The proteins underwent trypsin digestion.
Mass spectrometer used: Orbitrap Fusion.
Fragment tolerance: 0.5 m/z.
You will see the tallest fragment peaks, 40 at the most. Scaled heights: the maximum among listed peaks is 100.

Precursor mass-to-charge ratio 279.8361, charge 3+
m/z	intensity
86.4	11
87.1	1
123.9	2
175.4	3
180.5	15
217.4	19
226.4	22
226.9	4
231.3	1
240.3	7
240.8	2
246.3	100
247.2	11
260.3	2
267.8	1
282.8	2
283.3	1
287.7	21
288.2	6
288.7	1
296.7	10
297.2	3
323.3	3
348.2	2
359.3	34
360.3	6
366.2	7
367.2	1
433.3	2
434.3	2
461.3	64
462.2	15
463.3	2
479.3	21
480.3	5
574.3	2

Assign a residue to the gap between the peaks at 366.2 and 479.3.
Delta = 113.1; match: leucine or isoleucine (L/I) (residue mass 113.1).

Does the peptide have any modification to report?
No, nothing to report.

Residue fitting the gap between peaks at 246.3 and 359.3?
For a gap of 113.0, the match is leucine or isoleucine (L/I), with residue mass 113.1.

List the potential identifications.
#1 EHVLLAR, fairly high

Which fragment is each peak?
y2 = 246.3; y3 = 359.3; y3(2+) = 180.5; b3 = 366.2; b4 = 479.3; b4(2+) = 240.3; b5(2+) = 296.7; b3-H2O = 348.2; b4-H2O = 461.3; b5-H2O(2+) = 287.7; b6-H2O(2+) = 323.3; y3+i = 360.3; b3+i = 367.2; b4-H2O+i = 462.2; b4+i = 480.3